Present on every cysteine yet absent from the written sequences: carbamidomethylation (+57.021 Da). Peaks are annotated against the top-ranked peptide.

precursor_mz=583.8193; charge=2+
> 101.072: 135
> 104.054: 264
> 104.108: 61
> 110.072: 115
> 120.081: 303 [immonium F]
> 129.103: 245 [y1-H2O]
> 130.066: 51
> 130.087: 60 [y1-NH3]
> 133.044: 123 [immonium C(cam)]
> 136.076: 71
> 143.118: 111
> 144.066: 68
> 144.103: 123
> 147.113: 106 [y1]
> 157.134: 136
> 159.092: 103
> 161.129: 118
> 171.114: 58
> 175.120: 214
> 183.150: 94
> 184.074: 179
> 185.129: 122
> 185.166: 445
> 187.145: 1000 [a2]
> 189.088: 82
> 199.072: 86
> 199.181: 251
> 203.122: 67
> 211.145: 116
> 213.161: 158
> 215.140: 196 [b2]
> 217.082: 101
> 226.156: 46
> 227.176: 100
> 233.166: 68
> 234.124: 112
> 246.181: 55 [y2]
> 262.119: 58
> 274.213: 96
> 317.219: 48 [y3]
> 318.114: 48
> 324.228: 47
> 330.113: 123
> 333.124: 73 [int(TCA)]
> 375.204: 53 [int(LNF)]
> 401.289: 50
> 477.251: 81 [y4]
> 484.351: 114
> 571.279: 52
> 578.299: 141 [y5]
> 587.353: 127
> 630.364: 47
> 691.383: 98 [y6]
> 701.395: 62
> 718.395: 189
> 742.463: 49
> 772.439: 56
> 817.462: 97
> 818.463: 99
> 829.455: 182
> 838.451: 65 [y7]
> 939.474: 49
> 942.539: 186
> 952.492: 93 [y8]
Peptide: TLNFLTCAVK
Confidence in the match: 0.99
PTMs: only the fixed ones
Mass error: +6.4 ppm
Intensity explained: 34%
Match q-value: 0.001
Protein: Multifunctional methyltransferase subunit trm112 (rmt-1, Q8X0S4)
Protein positions: 5-14
Cleavage: one end was not made by the enzyme
Residues the ladder does not order: T1-L2

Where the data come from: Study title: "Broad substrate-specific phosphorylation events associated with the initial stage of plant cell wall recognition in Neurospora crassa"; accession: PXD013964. The sample was prepared from Neurospora crassa. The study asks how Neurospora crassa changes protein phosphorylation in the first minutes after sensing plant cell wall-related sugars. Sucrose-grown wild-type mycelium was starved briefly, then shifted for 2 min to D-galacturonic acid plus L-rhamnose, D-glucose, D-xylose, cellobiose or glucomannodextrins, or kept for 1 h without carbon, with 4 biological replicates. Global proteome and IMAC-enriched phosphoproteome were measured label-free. Sample conditions: strain: FGSC 2489; genotype: wild type; medium: Vogel's salts, pre-grown on 2% sucrose; treatment: cellobiose; dose: 0.5%; time: 2 minute. The proteins were cleaved with trypsin. Which instrument? Q Exactive.